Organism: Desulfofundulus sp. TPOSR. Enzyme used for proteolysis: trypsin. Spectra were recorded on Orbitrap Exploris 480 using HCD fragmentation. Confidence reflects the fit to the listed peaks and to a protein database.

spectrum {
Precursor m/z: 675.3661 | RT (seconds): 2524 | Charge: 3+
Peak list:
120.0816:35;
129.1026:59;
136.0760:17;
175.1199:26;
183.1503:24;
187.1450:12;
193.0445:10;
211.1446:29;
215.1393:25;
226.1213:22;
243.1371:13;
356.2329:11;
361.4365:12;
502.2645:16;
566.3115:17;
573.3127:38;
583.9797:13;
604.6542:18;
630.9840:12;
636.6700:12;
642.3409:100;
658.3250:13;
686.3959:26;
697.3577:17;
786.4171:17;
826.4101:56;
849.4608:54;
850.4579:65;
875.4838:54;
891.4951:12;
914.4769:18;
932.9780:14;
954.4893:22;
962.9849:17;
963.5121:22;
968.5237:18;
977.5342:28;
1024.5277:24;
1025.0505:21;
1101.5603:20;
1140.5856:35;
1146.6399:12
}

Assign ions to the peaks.
| m/z | ion |
|---|---|
| 120.0816 | imm. F |
| 175.1199 | y1 |
| 566.3115 | y4 |
| 642.3409 | y15^3 |
| 697.3577 | y5 |
| 786.4171 | b13^2 |
| 826.4101 | y6 |
| 850.4579 | y13^2 |
| 914.4769 | y14^2 |
| 954.4893 | y7 |
| 1101.5603 | y8 |

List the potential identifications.
VPQKDIELFKEMLFMR
Certainty: 99%